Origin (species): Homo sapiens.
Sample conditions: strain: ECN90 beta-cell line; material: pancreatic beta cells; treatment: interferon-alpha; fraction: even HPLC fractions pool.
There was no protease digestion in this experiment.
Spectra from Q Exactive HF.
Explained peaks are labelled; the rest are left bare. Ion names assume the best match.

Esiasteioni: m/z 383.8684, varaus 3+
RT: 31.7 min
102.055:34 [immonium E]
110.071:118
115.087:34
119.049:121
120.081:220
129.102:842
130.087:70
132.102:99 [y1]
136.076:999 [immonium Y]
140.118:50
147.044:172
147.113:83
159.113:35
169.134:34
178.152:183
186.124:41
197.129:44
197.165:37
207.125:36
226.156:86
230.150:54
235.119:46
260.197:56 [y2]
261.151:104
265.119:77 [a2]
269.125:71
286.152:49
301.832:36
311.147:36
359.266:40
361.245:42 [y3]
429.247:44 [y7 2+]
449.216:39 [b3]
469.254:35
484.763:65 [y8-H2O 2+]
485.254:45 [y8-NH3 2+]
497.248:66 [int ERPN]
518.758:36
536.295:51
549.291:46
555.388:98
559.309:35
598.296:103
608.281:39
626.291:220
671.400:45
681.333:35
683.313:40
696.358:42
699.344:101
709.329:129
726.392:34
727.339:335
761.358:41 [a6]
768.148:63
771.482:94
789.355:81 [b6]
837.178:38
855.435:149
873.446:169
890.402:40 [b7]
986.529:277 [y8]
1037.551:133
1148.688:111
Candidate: YERPNETKI (prob. 0.99)
Matched intensity: 29%; Backbone bonds with an ion: 6 of 8; Protein: Cytoskeleton-associated protein 2-like (CKAP2L, Q8IYA6); Species: Homo sapiens